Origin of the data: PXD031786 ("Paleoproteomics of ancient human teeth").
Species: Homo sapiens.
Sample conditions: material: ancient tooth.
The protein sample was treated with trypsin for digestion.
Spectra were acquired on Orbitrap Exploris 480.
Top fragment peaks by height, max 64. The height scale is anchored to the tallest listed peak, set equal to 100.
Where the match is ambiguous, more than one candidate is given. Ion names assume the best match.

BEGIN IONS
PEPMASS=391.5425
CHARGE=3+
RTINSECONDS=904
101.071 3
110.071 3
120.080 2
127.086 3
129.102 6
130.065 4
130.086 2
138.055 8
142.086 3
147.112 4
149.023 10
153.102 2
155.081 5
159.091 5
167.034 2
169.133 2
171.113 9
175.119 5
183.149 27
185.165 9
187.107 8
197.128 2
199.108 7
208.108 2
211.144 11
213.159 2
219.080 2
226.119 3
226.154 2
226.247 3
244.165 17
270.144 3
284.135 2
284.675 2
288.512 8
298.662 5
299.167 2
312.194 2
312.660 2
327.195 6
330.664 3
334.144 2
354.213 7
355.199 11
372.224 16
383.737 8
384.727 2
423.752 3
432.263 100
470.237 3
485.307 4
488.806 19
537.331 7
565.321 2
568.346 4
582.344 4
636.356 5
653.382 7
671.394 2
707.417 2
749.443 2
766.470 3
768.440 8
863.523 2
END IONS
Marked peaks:
y1 +K 147.112
y2 +P 244.165
y3 +Q 372.224
y4 +I 485.307
y5 +W 671.394
y6 +P 768.440
y6 2+ 384.727
b2 +AM(+15.99) 219.080
y1-H2O 129.102
y1-NH3 130.086
y2-H2O 226.154
y3-H2O 354.213
y3-NH3 355.199
b2-CH4SO 155.081
imm Q 101.071
imm W 159.091
Top candidate: AM(+15.99)K(+58.01)PWIQPK
How sure: 0.75
Lower-ranked matches: -
Neutral mass: 1171.606 Da